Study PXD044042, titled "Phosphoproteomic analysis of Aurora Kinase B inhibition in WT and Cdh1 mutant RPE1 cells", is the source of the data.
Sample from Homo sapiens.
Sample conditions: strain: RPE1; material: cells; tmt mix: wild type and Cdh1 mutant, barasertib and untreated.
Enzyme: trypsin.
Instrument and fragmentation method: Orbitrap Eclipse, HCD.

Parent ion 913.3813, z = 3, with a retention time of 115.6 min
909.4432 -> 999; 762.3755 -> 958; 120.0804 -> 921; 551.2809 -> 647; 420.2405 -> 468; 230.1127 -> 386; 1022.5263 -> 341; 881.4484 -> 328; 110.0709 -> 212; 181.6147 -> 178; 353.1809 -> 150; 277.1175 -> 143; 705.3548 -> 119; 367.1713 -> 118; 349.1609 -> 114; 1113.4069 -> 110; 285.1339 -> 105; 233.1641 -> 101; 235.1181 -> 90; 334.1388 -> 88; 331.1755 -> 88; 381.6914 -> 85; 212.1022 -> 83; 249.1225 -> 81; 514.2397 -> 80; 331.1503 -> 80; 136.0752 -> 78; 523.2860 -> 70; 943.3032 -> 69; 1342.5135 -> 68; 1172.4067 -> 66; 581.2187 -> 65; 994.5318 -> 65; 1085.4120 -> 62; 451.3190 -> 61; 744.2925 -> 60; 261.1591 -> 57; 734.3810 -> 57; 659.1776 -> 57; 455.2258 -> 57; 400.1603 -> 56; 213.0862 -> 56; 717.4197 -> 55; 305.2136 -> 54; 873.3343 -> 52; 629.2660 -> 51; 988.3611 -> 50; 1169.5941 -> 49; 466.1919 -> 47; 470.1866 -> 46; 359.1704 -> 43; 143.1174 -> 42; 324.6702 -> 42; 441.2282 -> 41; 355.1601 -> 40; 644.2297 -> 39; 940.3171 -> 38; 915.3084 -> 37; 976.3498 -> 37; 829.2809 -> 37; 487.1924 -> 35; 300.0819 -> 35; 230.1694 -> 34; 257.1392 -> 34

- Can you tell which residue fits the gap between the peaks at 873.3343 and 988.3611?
  Gap of 115.0268 observed, consistent with residue mass 115.0269 for aspartate (D).

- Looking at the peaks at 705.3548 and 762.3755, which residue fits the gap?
  Measured gap 57.0207 versus residue mass 57.0215: a match to glycine (G).

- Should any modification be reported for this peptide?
  Yes, it has a TMTpro tag on the N-terminus and phosphorylation on S12.

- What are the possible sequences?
  (tmtpro)-DMPGGFLFEGLS(ph)DDEDDFHPN (secure)

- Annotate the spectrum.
  909.4432 b6 | 762.3755 b5 | 120.0804 imm F | 551.2809 b2 | 420.2405 b1 | 230.1127 y2 | 1022.5263 b7 | 881.4484 a6 | 110.0709 imm H | 277.1175 int. FE | 705.3548 b4 | 367.1713 y3 | 349.1609 y3-H2O | 285.1339 int. FH | 233.1641 int. FL-CO | 235.1181 int. HP | 334.1388 int. FEG | 212.1022 y2-H2O | 249.1225 int. FE-CO | 514.2397 y4 | 523.2860 a2 | 1342.5135 y12-H3PO4 | 1172.4067 y10-H3PO4 | 994.5318 a7 | 744.2925 y6 | 261.1591 int. FL | 734.3810 a5 | 400.1603 int. DFH | 213.0862 y2-NH3 | 305.2136 cleaved tag | 873.3343 y7 | 629.2660 y5 | 988.3611 y8 | 1169.5941 b8 | 359.1704 int. PGGF | 257.1392 int. FH-CO

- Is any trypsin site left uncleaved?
  There are none.

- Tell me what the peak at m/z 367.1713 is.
  At m/z 367.1713 the ion is y3, which denotes the last 3 residues (HPN), charge 1+.

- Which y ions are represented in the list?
  y2, y3, y4, y5, y6, y7 and y8.

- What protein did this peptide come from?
  Ubiquitin-like protein 7 (UBL7, Q96S82), residues 219 to 239.